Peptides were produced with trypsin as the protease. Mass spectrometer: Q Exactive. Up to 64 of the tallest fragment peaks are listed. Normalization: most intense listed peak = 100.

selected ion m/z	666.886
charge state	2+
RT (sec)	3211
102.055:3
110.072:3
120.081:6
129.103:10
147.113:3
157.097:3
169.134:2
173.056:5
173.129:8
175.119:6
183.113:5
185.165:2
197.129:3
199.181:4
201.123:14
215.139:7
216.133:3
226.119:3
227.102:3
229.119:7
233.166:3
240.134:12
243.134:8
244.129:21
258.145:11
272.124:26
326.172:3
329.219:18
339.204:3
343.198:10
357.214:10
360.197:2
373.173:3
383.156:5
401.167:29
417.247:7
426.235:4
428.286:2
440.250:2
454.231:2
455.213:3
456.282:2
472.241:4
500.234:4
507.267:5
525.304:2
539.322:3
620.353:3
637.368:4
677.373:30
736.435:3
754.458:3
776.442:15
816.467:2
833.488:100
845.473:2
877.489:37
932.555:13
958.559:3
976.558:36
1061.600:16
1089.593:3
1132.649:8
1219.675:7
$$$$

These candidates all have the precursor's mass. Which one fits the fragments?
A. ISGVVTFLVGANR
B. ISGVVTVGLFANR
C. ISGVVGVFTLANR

B
b and y ions that find a matching peak: 11 for A, 14 for B and 10 for C.

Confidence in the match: confident, 99%
Marked peaks: {"imm F": 120.081, "a2": 173.129, "y1": 175.119, "b2-H2O": 183.113, "b2": 201.123, "internal-SGV-H2O": 226.119, "b3-H2O": 240.134, "internal-SGV": 244.129, "b3": 258.145, "a4": 329.219, "b4-H2O": 339.204, "internal-SGVV": 343.198, "b4": 357.214, "y3": 360.197, "internal-VGLF": 417.247, "a5": 428.286, "b5": 456.282, "y4": 507.267, "b6-H2O": 539.322, "y5": 620.353, "y6": 677.373, "y7": 776.442, "y8": 877.489, "y9": 976.558, "y11": 1132.649, "y12": 1219.675}
Probable co-eluting peptide: DGVEVPVSLVYR (2+), giving b2 173.056, b3 272.124, b4 401.167, b5 500.234, y5 637.368, y6 736.435, y7 833.488, y8 932.555, y9 1061.600